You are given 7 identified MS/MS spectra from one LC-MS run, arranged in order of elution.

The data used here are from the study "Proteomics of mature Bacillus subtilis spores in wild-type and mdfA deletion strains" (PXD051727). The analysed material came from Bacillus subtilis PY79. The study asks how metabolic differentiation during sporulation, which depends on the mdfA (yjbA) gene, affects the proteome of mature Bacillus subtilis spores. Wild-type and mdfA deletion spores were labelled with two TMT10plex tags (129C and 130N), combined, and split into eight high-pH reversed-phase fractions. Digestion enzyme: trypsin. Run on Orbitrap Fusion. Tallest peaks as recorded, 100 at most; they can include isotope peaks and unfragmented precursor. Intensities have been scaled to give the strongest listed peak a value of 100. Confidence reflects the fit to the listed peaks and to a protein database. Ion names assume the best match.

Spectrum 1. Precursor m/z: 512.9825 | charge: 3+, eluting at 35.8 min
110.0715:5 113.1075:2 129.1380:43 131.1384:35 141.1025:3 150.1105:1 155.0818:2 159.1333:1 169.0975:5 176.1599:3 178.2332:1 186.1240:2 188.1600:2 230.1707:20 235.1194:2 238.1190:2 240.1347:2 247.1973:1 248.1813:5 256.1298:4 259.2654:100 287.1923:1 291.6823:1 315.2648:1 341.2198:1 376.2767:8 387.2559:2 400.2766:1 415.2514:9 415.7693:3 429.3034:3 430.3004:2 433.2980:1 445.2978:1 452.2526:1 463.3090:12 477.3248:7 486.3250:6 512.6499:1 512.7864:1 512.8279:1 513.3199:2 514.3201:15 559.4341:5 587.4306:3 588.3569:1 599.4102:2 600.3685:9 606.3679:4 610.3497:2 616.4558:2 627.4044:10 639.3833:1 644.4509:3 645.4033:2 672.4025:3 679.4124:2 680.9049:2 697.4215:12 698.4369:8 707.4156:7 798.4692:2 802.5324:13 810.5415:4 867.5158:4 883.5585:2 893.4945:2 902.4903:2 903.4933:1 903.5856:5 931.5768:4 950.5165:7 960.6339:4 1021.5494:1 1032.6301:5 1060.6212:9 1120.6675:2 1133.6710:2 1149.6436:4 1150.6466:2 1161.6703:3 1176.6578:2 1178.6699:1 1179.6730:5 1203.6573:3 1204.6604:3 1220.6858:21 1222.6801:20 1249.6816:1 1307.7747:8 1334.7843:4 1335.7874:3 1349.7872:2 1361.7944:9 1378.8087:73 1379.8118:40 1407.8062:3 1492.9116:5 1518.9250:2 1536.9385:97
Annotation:
376.2767,y_1
477.3248,y_2
606.3679,y_3
707.4156,y_4
893.4945,y_5
950.5165,y_6
587.4306,b_1
644.4509,b_2
415.7693,b_3^2
931.5768,b_4
1060.6212,b_5
1161.6703,b_6
588.3569,y_3-H2O
559.4341,a_1
616.4558,a_2
802.5324,a_3
903.5856,a_4
1032.6301,a_5
1133.6710,a_6
1536.9385,p
230.1707,cleaved tag
129.1380,tag reporter
131.1384,tag reporter
Likeliest peptide: [TMT6plex]-K[TMT6plex]GWTETK[TMT6plex] [0.90]
Formula: C62[13C]12H120N13[15N]3O18
Mass error: -1.5 ppm
Explained intensity: 37%
Protein match: DNA polymerase/3'-5' exonuclease PolX (polX, P94544)
Neutral mass: 1535.926 Da

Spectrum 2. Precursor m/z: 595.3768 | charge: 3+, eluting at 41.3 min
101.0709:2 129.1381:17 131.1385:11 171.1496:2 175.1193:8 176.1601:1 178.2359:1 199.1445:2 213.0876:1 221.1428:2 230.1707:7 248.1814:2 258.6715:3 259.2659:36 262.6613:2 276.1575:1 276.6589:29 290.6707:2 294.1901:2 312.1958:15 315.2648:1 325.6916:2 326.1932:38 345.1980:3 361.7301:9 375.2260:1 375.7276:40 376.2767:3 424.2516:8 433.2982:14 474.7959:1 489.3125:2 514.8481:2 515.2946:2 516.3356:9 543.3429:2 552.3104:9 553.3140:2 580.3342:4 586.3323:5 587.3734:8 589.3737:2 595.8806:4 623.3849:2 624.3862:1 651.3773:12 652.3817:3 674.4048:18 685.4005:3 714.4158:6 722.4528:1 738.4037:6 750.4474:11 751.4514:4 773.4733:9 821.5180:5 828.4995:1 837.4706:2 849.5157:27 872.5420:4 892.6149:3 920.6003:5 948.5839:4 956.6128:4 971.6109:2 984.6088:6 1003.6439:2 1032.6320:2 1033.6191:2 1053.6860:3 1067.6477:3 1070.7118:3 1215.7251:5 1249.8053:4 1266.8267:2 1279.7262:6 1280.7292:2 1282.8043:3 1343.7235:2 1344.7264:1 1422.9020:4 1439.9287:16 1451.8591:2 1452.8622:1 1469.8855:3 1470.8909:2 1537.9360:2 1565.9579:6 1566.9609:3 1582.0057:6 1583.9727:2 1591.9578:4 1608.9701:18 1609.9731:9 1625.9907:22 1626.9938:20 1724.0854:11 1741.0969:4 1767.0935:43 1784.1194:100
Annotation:
175.1193,y_1
714.4158,y_6
1439.9287,y_10
345.1980,b_1
1070.7118,b_5
1266.8267,b_7
1422.9020,y_10-NH3
1053.6860,b_5-NH3
1249.8053,b_7-NH3
589.3737,p-H2O^3
1784.1194,p
230.1707,cleaved tag
129.1381,tag reporter
131.1385,tag reporter
Likeliest peptide: [TMT6plex]-DVLK[TMT6plex]RPVITER [0.90]
Formula: C74[13C]8H144N20[15N]2O21
Mass error: +0.0 ppm
Explained intensity: 24%
Protein match: Large ribosomal subunit protein uL23 (rplW, P42924)
Neutral mass: 1783.109 Da
Likely co-fragmented peptide: [TMT6plex]-GHQVVVVVSAM[Oxidation]GK[TMT6plex], 3+, precursor 595.69. Ions: y_1 376.2767, b_2 424.2516, y_2 433.2982, b_3 552.3104, y_3 580.3342, b_4 651.3773, y_5 738.4037, b_5 750.4474, y_6 837.4706, b_6 849.5157, b_7 948.5839

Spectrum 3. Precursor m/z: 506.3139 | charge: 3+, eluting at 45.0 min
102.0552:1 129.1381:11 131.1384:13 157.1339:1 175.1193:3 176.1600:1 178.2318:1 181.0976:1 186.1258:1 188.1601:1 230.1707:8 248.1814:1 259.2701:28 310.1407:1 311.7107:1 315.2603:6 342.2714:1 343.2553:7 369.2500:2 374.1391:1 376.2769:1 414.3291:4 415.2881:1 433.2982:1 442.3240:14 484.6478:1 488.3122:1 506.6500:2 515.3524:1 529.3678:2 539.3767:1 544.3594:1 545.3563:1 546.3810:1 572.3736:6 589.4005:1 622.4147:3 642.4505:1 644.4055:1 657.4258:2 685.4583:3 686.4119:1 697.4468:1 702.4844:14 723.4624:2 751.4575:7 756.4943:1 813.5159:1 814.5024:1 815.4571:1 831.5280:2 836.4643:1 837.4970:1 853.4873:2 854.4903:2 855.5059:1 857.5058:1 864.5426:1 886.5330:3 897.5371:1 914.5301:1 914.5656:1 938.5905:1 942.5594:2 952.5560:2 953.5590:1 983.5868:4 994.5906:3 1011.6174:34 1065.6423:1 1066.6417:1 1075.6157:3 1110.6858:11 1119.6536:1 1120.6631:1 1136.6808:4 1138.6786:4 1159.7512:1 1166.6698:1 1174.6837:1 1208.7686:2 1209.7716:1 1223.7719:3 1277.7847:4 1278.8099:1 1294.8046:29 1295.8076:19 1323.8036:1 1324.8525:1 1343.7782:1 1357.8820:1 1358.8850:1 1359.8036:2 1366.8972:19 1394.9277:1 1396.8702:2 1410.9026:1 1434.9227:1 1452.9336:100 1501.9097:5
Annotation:
175.1193,y_1
589.4005,y_3
702.4844,y_4
831.5280,y_5
1075.6157,y_7
1174.6837,y_8
343.2553,b_1
442.3240,b_2
539.3767,b_3
686.4119,b_4
815.4571,b_5
515.3524,y_2-NH3
572.3736,y_3-NH3
685.4583,y_4-NH3
813.5159,y_5-H2O
814.5024,y_5-NH3
914.5656,y_6-CH4SO
1011.6174,y_7-CH4SO
1110.6858,y_8-CH4SO
622.4147,b_4-CH4SO
751.4575,b_5-CH4SO
864.5426,b_6-CH4SO
315.2603,a_1
414.3291,a_2
102.0552,E immonium
230.1707,cleaved tag
129.1381,tag reporter
131.1384,tag reporter
Likeliest peptide: [TMT6plex]-IVPM[Oxidation]EIGK[TMT6plex]R [0.99]
Formula: C62[13C]8H123N15[15N]2O17S
Mass error: -0.9 ppm
Explained intensity: 36%
Protein match: Uncharacterized hydrolase YugF (yugF, O05235)
Neutral mass: 1515.920 Da

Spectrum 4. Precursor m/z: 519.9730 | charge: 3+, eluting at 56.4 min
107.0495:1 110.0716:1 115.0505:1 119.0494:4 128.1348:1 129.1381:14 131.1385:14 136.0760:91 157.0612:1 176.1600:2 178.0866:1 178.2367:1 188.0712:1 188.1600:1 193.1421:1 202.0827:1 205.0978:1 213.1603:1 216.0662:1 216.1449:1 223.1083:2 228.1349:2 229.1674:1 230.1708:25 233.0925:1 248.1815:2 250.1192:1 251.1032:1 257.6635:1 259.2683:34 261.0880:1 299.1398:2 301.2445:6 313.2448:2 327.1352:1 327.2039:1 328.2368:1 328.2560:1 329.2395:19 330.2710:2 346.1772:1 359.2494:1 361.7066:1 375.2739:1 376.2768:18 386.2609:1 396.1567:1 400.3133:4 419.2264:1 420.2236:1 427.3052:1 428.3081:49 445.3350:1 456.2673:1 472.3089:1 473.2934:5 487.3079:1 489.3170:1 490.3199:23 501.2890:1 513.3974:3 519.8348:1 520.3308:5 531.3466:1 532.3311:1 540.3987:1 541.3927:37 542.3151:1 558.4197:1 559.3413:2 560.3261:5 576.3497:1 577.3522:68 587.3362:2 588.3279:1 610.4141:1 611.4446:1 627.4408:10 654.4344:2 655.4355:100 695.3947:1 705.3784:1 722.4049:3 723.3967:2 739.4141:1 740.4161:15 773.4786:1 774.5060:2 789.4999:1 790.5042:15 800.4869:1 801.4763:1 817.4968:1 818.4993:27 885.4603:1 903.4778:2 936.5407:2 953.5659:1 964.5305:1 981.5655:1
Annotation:
376.2768,y_1
490.3199,y_2
577.3522,y_3
740.4161,y_4
903.4778,y_5
329.2395,b_1
428.3081,b_2
541.3927,b_3
655.4355,b_4
818.4993,b_5
981.5655,b_6
359.2494,y_1-NH3
472.3089,y_2-H2O
473.2934,y_2-NH3
559.3413,y_3-H2O
560.3261,y_3-NH3
722.4049,y_4-H2O
361.7066,y_4-H2O^2
800.4869,b_5-H2O
801.4763,b_5-NH3
964.5305,b_6-NH3
301.2445,a_1
400.3133,a_2
513.3974,a_3
627.4408,a_4
790.5042,a_5
953.5659,a_6
202.0827,int SN
213.1603,int VI
223.1083,int YS-CO
228.1349,int IN
233.0925,int YS-H2O
251.1032,int YS
299.1398,int YY-CO
327.1352,int YY
327.2039,int VIN
136.0760,Y immonium
230.1708,cleaved tag
128.1348,tag reporter
129.1381,tag reporter
131.1385,tag reporter
Likeliest peptide: [TMT6plex]-VVINYYSNK[TMT6plex] [0.99]
Formula: C67[13C]8H118N14[15N]2O19
Mass error: +0.2 ppm
Explained intensity: 86%
Protein match: Glucose 1-dehydrogenase (gdh, P12310)
Neutral mass: 1556.897 Da

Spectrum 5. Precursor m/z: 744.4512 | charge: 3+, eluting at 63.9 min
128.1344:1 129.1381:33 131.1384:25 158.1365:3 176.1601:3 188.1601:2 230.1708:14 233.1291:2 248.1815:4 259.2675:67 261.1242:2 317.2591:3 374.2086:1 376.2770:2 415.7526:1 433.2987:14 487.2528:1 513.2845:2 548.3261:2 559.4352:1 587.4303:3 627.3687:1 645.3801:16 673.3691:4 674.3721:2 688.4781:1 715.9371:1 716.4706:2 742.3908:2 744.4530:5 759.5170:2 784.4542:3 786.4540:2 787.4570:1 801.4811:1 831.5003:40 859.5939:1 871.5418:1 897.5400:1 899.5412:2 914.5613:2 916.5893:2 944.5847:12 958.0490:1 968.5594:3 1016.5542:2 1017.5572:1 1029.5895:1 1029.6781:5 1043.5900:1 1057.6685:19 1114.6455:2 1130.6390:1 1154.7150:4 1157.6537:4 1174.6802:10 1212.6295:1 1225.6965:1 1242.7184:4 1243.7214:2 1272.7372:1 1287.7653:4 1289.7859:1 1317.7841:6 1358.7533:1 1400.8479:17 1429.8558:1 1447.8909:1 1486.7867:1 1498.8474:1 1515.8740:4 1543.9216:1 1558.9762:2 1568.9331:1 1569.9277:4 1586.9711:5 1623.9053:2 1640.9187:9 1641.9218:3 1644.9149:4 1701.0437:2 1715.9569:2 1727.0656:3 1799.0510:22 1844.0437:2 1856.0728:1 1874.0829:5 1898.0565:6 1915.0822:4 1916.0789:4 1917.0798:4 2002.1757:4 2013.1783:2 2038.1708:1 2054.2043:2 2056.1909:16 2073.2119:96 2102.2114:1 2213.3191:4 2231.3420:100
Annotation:
376.2770,y_1
433.2987,y_2
548.3261,y_3
645.3801,y_4
801.4811,y_5
914.5613,y_6
1174.6802,y_8
1287.7653,y_9
1400.8479,y_10
1515.8740,y_11
1644.9149,y_12
587.4303,b_1
716.4706,b_2
831.5003,b_3
944.5847,b_4
1057.6685,b_5
1154.7150,b_6
1317.7841,b_7
715.9371,b_8^2
1586.9711,b_9
1799.0510,b_11
1856.0728,b_12
627.3687,y_4-H2O
784.4542,y_5-NH3
897.5400,y_6-NH3
1157.6537,y_8-NH3
1498.8474,y_11-NH3
559.4352,a_1
688.4781,a_2
916.5893,a_4
1029.6781,a_5
1289.7859,a_7
1558.9762,a_9
744.4530,p^3
2231.3420,p
374.2086,int LPY
742.3908,int PYLRPD
230.1708,cleaved tag
128.1344,tag reporter
129.1381,tag reporter
131.1384,tag reporter
Likeliest peptide: [TMT6plex]-K[TMT6plex]EDILPYLRPDGK[TMT6plex] [0.99]
Formula: C94[13C]12H174N21[15N]3O27
Mass error: +1.1 ppm
Explained intensity: 56%
Protein match: S-adenosylmethionine synthase (metK, P54419)
Neutral mass: 2230.332 Da

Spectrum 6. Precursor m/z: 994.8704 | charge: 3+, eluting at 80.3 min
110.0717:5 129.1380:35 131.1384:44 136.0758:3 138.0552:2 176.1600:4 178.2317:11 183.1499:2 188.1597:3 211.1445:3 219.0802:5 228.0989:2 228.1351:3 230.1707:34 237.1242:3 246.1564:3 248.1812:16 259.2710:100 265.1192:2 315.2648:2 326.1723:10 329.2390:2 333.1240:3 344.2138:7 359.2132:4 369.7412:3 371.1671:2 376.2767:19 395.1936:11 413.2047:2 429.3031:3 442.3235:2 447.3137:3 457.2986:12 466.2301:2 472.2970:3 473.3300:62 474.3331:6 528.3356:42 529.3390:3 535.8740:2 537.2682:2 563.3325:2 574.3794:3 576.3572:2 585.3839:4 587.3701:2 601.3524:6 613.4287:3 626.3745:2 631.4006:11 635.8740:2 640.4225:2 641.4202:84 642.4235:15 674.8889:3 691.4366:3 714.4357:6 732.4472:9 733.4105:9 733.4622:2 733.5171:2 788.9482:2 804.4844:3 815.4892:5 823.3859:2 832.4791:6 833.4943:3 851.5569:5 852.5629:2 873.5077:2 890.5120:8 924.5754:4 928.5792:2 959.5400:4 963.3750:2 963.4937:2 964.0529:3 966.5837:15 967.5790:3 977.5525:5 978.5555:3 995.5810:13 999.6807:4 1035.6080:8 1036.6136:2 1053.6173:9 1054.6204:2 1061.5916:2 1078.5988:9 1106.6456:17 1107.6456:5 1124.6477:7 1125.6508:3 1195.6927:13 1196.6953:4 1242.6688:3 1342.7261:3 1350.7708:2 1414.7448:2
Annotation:
376.2767,y_1
473.3300,y_2
574.3794,y_3
631.4006,y_4
732.4472,y_5
833.4943,y_6
890.5120,y_7
977.5525,y_8
1078.5988,y_9
344.2138,b_1
457.2986,b_2
528.3356,b_3
641.4202,b_4
851.5569,b_6
966.5837,b_7
1053.6173,b_8
1124.6477,b_9
1195.6927,b_10
1342.7261,b_11
714.4357,y_5-H2O
815.4892,y_6-H2O
959.5400,y_8-H2O
1035.6080,b_8-H2O
1106.6456,b_9-H2O
429.3031,a_2
613.4287,a_4
183.1499,int LP-CO
211.1445,int LP
219.0802,int AM[Oxidation]
228.1351,int NL
237.1242,int TY-CO
265.1192,int TY
326.1723,int PLD
333.1240,int M[Oxidation]AN
413.2047,int PLDS
136.0758,Y immonium
230.1707,cleaved tag
129.1380,tag reporter
131.1384,tag reporter
474.3331,y_2 isotope
529.3390,b_3 isotope
642.4235,b_4 isotope
852.5629,b_6 isotope
967.5790,b_7 isotope
978.5555,y_8 isotope
1036.6136,b_8-H2O isotope
1054.6204,b_8 isotope
1107.6456,b_9-H2O isotope
1125.6508,b_9 isotope
1196.6953,b_10 isotope
Likeliest peptide: [TMT6plex]-NLALPLDSAAM[Oxidation]ANLTYTSGTTGTPK[TMT6plex] [0.99]
Formula: C124[13C]8H218N30[15N]2O43S
Mass error: +3.6 ppm
Explained intensity: 67%
Protein match: Surfactin synthase subunit 1 (srfAA, P27206)
Neutral mass: 2981.589 Da

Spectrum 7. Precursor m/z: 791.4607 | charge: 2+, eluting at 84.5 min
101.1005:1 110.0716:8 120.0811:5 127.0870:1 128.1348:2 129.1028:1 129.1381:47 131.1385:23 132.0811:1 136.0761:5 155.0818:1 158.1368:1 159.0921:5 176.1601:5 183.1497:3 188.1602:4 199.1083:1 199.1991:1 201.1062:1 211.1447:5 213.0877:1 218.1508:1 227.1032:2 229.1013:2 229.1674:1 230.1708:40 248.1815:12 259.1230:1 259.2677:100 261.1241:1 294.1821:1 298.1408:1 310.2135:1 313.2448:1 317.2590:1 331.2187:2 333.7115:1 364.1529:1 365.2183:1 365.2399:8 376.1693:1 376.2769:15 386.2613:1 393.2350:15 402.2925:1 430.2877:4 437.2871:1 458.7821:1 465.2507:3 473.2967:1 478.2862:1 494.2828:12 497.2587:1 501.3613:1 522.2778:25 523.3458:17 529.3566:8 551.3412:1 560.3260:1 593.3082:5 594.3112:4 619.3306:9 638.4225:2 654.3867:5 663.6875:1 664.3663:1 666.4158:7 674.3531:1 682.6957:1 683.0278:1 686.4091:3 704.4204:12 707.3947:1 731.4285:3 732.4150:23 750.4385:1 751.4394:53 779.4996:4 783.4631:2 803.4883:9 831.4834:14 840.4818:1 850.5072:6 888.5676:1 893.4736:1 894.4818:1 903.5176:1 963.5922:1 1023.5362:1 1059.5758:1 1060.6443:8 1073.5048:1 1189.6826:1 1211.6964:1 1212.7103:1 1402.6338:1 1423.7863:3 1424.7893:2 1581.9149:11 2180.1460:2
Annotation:
376.2769,y_1
523.3458,y_2
654.3867,y_3
751.4394,y_4
850.5072,y_5
963.5922,y_6
1060.6443,y_7
1189.6826,y_8
393.2350,b_1
522.2778,b_2
619.3306,b_3
732.4150,b_4
831.4834,b_5
1059.5758,b_7
365.2399,a_1
494.2828,a_2
704.4204,a_4
803.4883,a_5
1581.9149,p
183.1497,int PL-CO
199.1083,int EP-CO
201.1062,int PM-CO
211.1447,int PL
227.1032,int EP
229.1013,int PM
310.2135,int PLV
376.1693,int PMF
120.0811,F immonium
136.0761,Y immonium
230.1708,cleaved tag
128.1348,tag reporter
129.1381,tag reporter
131.1385,tag reporter
Likeliest peptide: [TMT6plex]-YEPLVPMFK[TMT6plex] [0.99]
Formula: C71[13C]8H122N12[15N]2O17S
Mass error: +1.7 ppm
Explained intensity: 63%
Protein match: Ribonuclease R (rnr, O32231)
Neutral mass: 1580.907 Da